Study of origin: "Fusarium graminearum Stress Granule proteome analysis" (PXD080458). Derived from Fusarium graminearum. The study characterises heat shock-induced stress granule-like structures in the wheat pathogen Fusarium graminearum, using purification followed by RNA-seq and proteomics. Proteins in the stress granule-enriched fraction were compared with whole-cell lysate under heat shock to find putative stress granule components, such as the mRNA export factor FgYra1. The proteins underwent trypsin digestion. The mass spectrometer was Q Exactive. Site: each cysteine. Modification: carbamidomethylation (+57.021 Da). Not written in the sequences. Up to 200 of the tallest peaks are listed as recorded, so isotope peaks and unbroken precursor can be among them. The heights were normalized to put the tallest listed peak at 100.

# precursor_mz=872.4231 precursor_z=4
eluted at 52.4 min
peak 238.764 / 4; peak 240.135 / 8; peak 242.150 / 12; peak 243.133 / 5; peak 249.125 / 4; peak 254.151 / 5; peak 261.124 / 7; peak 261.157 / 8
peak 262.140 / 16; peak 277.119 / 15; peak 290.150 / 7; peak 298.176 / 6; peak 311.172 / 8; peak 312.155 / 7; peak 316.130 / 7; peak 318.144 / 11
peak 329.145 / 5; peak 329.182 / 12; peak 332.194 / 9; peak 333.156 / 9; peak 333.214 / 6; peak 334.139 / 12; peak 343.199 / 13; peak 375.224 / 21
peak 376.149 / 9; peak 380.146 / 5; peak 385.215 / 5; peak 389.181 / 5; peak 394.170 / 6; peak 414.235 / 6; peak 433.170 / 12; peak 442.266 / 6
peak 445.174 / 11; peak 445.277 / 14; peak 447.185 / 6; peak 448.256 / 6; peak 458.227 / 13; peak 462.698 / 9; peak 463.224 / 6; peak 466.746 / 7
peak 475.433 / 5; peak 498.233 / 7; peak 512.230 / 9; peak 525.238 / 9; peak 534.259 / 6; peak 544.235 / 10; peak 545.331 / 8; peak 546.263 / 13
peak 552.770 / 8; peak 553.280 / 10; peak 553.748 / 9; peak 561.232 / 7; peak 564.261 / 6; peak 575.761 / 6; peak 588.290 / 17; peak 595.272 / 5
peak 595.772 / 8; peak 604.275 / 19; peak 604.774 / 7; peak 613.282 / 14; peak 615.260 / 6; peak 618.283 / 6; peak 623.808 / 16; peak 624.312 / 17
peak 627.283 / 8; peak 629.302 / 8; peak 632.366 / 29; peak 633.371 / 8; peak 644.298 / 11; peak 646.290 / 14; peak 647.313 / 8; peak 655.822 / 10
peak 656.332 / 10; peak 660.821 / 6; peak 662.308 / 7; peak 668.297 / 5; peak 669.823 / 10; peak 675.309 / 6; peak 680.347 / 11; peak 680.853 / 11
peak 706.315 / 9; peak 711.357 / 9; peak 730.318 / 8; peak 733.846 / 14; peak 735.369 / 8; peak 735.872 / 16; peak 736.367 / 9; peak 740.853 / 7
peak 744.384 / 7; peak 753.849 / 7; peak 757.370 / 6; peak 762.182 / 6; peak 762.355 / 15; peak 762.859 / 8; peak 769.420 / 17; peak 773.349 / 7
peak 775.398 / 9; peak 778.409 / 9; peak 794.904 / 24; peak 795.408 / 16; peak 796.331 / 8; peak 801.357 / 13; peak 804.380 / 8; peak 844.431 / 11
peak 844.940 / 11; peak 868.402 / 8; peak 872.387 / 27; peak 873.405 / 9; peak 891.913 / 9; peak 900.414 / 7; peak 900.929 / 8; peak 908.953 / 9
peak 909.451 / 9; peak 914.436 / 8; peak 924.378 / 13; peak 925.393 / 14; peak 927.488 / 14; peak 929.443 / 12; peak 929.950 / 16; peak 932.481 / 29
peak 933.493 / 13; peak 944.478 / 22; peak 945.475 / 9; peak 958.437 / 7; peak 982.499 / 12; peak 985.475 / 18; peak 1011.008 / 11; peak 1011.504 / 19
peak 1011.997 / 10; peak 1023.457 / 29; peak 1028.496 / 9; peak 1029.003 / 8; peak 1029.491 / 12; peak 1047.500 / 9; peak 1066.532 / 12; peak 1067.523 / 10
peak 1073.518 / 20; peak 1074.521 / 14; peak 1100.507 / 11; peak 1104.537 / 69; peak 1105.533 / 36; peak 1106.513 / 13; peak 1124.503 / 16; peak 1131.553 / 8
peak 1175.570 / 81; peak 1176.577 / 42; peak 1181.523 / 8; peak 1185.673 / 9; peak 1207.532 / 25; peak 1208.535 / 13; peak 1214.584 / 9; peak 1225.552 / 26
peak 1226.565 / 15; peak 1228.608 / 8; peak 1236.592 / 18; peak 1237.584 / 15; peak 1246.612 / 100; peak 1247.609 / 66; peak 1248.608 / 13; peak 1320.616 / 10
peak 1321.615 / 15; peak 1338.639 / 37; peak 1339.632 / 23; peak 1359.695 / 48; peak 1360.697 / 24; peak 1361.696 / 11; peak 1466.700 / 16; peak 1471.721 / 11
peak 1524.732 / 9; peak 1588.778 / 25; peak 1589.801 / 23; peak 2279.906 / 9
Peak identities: 262.140 y2 +DK, 375.224 y3 +L, 545.331 y5 +AV, 632.366 y6 +S, 769.420 y7 +H, 385.215 y7++, 932.481 y8 +Y, 466.746 y8++, 1047.500 y9 +D, 1104.537 y10 +G, 552.770 y10++, 1175.570 y11 +A, 588.290 y11++, 1246.612 y12 +A, 623.808 y12++, 1359.695 y13 +I, 680.347 y13++, 744.384 y14++ +Q, 1588.778 y15 +T, 794.904 y15++, 844.431 y16++ +V, 908.953 y17++ +E, 982.499 y18++ +F, 1011.008 y19++ +G, 1131.553 y21++ +LQ, 318.144 b3 +GPY, 433.170 b4 +D, 561.232 b5 +Q, 924.378 b8 +PHE, 462.698 b8++, 1023.457 b9 +V, 512.230 b9++, 1124.503 b10 +T, 1225.552 b11 +T, 613.282 b11++, 1338.639 b12 +L, 669.823 b12++, 1466.700 b13 +Q, 733.846 b13++, 762.355 b14++ +G, 900.414 b16++ +FE, 458.227 y8-NH3++, 1029.491 y9-H2O, 1228.608 y12-H2O, 735.369 y14-H2O++, 735.872 y14-NH3++, 1066.532 y20-NH3++, 1106.513 b10-H2O, 553.748 b10-H2O++, 1207.532 b11-H2O, 604.275 b11-H2O++, 1320.616 b12-H2O, 1321.615 b12-NH3, 660.821 b12-H2O++, 753.849 b14-NH3++, 891.913 b16-NH3++, 290.150 a3, 242.150 internal-LQ, 249.125 internal-FE-CO, 261.124 internal-PY, 277.119 internal-FE, 311.172 internal-VTQ-H2O, 316.130 internal-GFE-H2O, 329.182 internal-VTQ, 333.156 internal-QGF, 334.139 internal-GFE, 343.199 internal-TLQ, 376.149 internal-PYD, 414.235 internal-TQIA, 442.266 internal-VTQI, 604.774 b11-H2O++ isotope, 624.312 y12++ isotope, 633.371 y6 isotope, 680.853 y13++ isotope, 736.367 y14-NH3++ isotope, 762.859 b14++ isotope, 795.408 y15++ isotope, 844.940 y16++ isotope, 909.451 y17++ isotope, 933.493 y8 isotope, 1011.504 y19++ isotope, 1011.997 y19++ 2nd isotope, 1105.533 y10 isotope, 1176.577 y11 isotope, 1208.535 b11-H2O isotope, 1226.565 b11 isotope, 1247.609 y12 isotope, 1248.608 y12 2nd isotope, 1339.632 b12 isotope, 1360.697 y13 isotope, 1361.696 y13 2nd isotope
Leading candidate: GPYDQPHEVTTLQGFEVTQIAAGDYHSAVLDK (confident)
Mods: none | Formula: C155H232N40O52 | Cleavages seen: 25 of 31 | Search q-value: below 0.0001 | Protein: Protein FMP25, mitochondrial (FUG_LOCUS356288, A0A2H3FU61) | Neutral mass: 3485.663 Da